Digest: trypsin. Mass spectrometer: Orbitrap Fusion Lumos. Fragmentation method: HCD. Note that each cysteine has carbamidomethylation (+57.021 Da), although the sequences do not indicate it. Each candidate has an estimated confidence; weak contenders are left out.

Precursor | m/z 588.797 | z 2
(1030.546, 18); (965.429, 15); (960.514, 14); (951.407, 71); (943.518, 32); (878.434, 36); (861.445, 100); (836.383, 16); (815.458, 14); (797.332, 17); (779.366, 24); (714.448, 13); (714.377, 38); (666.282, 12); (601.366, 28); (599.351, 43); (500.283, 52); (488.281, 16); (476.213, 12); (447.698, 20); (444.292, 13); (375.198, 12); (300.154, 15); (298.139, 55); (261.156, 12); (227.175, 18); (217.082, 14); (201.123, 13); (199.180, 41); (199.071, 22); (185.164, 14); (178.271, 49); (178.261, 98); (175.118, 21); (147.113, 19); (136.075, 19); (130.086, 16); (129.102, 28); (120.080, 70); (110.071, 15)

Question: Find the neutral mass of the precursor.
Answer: Neutral mass = 2 × (m/z − 1.00728) = 1175.579 Da.

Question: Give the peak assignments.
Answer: 861.45 y7, 120.08 Imm-F, 298.14 b3-H2O, 500.28 y4, 599.35 y5, 714.38 y6, 199.07 b2-H2O, 175.12 y1, 960.51 y8, 217.08 b2

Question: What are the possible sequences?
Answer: DTVFDVPVER
Reliability: confident

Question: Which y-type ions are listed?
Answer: y1, y4, y5, y6, y7 and y8.

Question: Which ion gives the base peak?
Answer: The ion y7 gives the peak at m/z 861.445; it corresponds to the last 7 residues (FDVPVER), charge 1+.